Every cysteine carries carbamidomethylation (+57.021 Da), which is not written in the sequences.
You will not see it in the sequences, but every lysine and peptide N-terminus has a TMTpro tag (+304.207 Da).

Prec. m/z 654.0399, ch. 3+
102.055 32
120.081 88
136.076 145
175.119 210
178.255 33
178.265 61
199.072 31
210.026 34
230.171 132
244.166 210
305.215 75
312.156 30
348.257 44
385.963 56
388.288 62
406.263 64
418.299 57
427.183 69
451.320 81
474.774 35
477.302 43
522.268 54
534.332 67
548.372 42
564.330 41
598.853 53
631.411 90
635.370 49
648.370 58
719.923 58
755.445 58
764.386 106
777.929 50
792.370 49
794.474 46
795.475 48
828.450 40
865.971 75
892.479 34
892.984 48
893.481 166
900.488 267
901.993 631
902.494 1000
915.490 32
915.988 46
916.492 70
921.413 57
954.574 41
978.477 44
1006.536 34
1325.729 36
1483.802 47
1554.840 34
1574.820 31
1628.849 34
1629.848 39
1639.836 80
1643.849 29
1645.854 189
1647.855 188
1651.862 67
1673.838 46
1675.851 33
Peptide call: TASAEEIKAFER
Chance of being right: 99%
Molecular formula: C74[13C]14H144N18[15N]4O27; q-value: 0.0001; Taxon: Mus musculus; Neutral mass: 1959.098 Da
Marked peaks: imm(E) 102.055, imm(F) 120.081, y1 175.119, cleaved tag 305.215, b1 406.263, b2 477.302, y4 522.268, y6++ 534.332, b3 564.330, y7++ 598.853, b4 635.370, prec-NH3+++ 648.370, b8++ 719.923, b9++ 755.445, y11++ 777.929, y5 954.574, b7 1006.536, y8 1325.729, y10 1483.802, y11 1554.840

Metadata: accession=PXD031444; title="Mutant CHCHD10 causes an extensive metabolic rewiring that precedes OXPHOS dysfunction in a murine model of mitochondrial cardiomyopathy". Sample species: Mus musculus. Sample conditions: material: heart. The proteins had been digested by trypsin. Peptides were fragmented with HCD and the spectra were recorded on Orbitrap Fusion Lumos.